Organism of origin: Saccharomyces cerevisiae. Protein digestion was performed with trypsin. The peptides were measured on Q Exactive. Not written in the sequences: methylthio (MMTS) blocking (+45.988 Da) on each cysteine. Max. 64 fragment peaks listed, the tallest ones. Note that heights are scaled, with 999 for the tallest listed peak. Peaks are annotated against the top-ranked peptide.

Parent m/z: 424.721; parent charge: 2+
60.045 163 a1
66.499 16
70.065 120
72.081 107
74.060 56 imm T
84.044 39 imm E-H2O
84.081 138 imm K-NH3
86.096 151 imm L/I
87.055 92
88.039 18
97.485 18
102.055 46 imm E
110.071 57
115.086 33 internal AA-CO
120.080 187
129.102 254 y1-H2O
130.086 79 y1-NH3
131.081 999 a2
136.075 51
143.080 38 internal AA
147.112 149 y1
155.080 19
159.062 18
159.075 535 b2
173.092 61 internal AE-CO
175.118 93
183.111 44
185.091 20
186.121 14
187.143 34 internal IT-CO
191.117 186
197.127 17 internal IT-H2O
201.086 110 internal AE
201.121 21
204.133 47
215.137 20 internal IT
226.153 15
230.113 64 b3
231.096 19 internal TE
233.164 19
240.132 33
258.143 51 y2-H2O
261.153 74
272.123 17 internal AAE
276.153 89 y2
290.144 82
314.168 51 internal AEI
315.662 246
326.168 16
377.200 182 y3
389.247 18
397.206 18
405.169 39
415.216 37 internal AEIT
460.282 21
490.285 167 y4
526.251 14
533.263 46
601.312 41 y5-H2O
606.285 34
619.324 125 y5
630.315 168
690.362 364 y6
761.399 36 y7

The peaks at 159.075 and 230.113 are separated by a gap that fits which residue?
Taking the difference yields 71.038, in agreement with alanine (A), residue mass 71.037.

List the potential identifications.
{"SAAEITEK": "99%"}

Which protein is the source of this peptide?
ADP-ribosylation factor 1 (ARF1, P11076), residues 135 to 142 (not unique: other genes encoding it, 1).

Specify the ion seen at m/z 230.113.
m/z 230.113 represents b3, namely the first 3 residues (SAA), charge 1+.

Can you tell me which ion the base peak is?
m/z 131.081 is assigned as a2, that is, the first 2 residues (SA), charge 1+, minus CO.